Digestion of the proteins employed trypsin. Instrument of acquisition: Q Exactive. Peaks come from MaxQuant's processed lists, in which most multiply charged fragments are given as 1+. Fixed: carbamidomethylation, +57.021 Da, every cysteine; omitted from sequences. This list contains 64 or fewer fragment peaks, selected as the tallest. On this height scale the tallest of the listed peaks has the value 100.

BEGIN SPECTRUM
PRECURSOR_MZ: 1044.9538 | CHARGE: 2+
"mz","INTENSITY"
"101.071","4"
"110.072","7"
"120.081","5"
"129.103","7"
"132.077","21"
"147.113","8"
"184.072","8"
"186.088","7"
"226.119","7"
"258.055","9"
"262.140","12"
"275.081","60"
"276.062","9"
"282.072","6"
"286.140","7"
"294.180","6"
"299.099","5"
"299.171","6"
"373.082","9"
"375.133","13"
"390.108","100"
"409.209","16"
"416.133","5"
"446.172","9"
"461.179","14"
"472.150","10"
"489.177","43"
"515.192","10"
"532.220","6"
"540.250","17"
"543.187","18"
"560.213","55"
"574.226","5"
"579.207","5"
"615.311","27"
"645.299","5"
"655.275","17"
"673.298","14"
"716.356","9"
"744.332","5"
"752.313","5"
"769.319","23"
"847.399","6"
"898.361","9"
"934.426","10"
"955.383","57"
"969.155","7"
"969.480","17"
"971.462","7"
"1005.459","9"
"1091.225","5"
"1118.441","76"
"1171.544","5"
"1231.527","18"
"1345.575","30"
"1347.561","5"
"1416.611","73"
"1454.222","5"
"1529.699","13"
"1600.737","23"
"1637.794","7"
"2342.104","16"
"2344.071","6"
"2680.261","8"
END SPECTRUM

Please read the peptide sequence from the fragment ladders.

The neutral mass is 2087.893 Da for the 2+ precursor at m/z 1044.9538.

y ions read from the C-terminal end; the starting point is water plus a proton (19.018):
y1 147.113: +128.095 = K
y2 262.140: +115.027 = D
y3 409.209: +147.069 = F
y4 540.250: +131.041 = M
y5 655.275: +115.025 = D
y6 769.319: +114.044 = N
y7 898.361: +129.042 = E
y8 955.383: +57.022 = G
y9 1118.441: +163.058 = Y
y10 1231.527: +113.086 = L/I
y11 1345.575: +114.048 = N
y12 1416.611: +71.036 = A
y13 1529.699: +113.088 = L/I
y14 1600.737: +71.038 = A
MH+ minus the last y ion: 488.16 = a gap of unknown composition

b series from the N-terminal end, starting value H+ (1.007):
b2 275.081: +274.074 = a gap that fits C(+57.02) + N (order open)
b3 390.108: +115.027 = D
b4 489.177: +99.069 = V
b5 560.213: +71.036 = A
b6 673.298: +113.085 = L/I
b7 744.332: +71.034 = A
b9 971.462: +227.130 = a gap that fits A + R, or L/I + N, or Q + V (order open)

From these steps alone: <274.074>DVALANLYGENDMFDK. Read L as L or I.

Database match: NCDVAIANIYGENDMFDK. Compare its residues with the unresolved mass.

274.074 Da is NC[Carbamidomethyl], whose residues add up to 274.074.
Total: 2087.893 Da calculated, 2087.893 Da from the precursor.

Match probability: 0.99
Interpreted peaks:
* 147.113 = y1
* 262.140 = y2
* 409.209 = y3
* 540.250 = y4
* 655.275 = y5
* 769.319 = y6
* 898.361 = y7
* 955.383 = y8
* 1118.441 = y9
* 1231.527 = y10
* 1345.575 = y11
* 1416.611 = y12
* 1529.699 = y13
* 1600.737 = y14
* 275.081 = b2
* 390.108 = b3
* 489.177 = b4
* 560.213 = b5
* 673.298 = b6
* 744.332 = b7
* 971.462 = b9
* 129.103 = y1-H2O
* 258.055 = b2-NH3
* 373.082 = b3-NH3
* 472.150 = b4-NH3
* 543.187 = b5-NH3
* 461.179 = a4
* 532.220 = a5
* 645.299 = a6
* 186.088 = int AN
* 286.140 = int DVA
* 299.171 = int IAN
* 375.133 = int CDV
* 446.172 = int CDVA
* 120.081 = imm F